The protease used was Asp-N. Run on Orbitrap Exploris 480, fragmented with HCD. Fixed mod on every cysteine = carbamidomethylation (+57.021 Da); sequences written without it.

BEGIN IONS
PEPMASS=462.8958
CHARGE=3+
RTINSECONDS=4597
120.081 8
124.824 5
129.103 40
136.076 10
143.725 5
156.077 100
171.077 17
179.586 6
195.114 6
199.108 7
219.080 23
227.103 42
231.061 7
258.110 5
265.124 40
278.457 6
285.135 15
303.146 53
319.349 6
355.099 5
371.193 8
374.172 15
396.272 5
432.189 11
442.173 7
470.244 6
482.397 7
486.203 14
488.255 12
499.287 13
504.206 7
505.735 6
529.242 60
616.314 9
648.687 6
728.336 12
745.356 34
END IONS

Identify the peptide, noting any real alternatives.
DMKLQEIPEFH, high, 99%

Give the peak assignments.
mz,ion
120.081,immonium F
156.077,y1
199.108,int(PE-CO)
219.080,a2
227.103,int(PE)
258.110,int(QE)
265.124,y4++
285.135,y2-H2O
303.146,y2
371.193,int(LQE)
374.172,int(PEF)
432.189,y3
470.244,b4-H2O
488.255,b4
499.287,int(KLQE)
529.242,y4
616.314,b5
728.336,b6-NH3
745.356,b6